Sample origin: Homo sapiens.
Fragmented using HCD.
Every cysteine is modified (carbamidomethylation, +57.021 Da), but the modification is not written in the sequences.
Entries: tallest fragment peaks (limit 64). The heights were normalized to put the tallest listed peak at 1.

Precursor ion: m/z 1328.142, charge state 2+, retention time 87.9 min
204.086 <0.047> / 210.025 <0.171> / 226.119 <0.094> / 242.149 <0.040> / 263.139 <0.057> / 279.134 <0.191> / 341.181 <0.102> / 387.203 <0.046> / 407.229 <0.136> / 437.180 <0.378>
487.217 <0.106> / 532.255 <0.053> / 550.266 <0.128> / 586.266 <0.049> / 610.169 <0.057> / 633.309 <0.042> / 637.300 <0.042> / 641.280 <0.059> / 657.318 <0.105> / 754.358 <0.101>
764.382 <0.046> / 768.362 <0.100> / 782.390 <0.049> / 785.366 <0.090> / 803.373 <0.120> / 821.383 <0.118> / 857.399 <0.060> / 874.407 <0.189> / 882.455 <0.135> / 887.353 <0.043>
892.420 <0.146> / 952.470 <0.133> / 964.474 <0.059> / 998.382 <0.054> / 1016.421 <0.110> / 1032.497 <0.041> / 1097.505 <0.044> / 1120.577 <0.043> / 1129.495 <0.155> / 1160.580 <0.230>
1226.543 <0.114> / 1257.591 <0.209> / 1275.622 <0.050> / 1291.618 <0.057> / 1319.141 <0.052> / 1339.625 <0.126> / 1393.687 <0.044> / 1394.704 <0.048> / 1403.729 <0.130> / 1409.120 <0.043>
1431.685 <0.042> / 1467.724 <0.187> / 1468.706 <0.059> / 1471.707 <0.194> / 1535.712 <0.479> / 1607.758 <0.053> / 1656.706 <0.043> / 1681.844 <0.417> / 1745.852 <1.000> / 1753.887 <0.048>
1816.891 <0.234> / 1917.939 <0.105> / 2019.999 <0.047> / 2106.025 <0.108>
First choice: SYWLSTTAPLPM[Oxidation]MPVAEDEIKPY
Estimated probability: 0.90
Alternative assignments: SYWLSTTAPLPMM[Oxidation]PVAEDEIKPY 0.10
The peaks do not settle the modification site.
PTMs: oxidation on M12
Formula: C122H183N25O37S2
Share of listed intensity explained: 57%
Bonds covered: 13 of 22
Observed mass: 2654.269 Da
Residues the ladder does not order: S1-W3, P9-L10, P11-M12, P14-V15, A16-E17, D18-I20, P22-Y23
Peak identities (best match): 279.134 y2+; 407.229 y3+; 764.382 y6+; 964.474 y8+; 1160.580 y10+; 1291.618 y11+; 1535.712 y13+; 768.362 y13++; 1745.852 y15+; 1816.891 y16+; 1917.939 y17+; 2106.025 y19+; 437.180 b3+; 550.266 b4+; 637.300 b5+; 1120.577 b10+; 1471.707 y13-CH4SO+; 1681.844 y15-CH4SO+; 1275.622 y22-H2O++; 532.255 b4-H2O+; 821.383 b7-H2O+; 892.420 b8-H2O+; 1319.141 parent-H2O++; 387.203 internal WLS; 641.280 internal PVAEDE